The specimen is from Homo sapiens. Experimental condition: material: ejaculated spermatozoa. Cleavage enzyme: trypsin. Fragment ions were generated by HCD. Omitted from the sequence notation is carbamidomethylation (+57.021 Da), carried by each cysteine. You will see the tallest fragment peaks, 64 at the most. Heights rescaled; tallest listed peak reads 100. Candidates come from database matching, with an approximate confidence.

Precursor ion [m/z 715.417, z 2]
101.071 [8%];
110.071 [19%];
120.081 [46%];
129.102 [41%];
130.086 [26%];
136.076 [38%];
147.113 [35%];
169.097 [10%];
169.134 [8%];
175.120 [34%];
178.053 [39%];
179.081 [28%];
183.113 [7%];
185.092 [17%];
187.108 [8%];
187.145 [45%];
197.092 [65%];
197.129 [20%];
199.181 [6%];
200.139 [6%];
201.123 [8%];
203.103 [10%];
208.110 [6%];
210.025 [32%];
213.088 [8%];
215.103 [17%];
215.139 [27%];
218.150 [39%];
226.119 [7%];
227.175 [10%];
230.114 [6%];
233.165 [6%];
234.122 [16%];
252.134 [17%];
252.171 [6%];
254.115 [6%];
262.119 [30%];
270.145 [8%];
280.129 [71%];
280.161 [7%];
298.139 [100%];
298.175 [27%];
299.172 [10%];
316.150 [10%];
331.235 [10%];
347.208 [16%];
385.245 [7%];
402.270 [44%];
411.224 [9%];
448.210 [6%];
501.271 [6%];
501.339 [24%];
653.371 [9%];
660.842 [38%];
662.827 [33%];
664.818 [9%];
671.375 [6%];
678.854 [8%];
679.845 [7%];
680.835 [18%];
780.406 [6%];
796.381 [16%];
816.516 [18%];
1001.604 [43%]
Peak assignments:
147.113	y1 +K
218.150	y2 +A
331.235	y3 +I
402.270	y4 +A
501.339	y5 +V
816.516	y8 +TTL
1001.604	y10 +GQ
215.103	b2 +[Acetyl]-AT
316.150	b3 +T
129.102	y1-H2O
130.086	y1-NH3
200.139	y2-H2O
201.123	y2-NH3
385.245	y4-NH3
197.092	b2-H2O
298.139	b3-H2O
411.224	b4-H2O
187.108	a2
299.172	internal IGQ
101.071	Imm-Q
Ranked matches: {"[Acetyl]-ATTIGQTTLVAIAK": 0.99}
Calculated monoisotopic mass: 1428.8188 Da; Matched intensity: 40%; Source protein: Nuclear pore membrane glycoprotein 210-like (NUP210L, Q5VU65); Neutral mass: 1428.819 Da; Order taken from the database: A1-T2, G5-Q6, T7-L9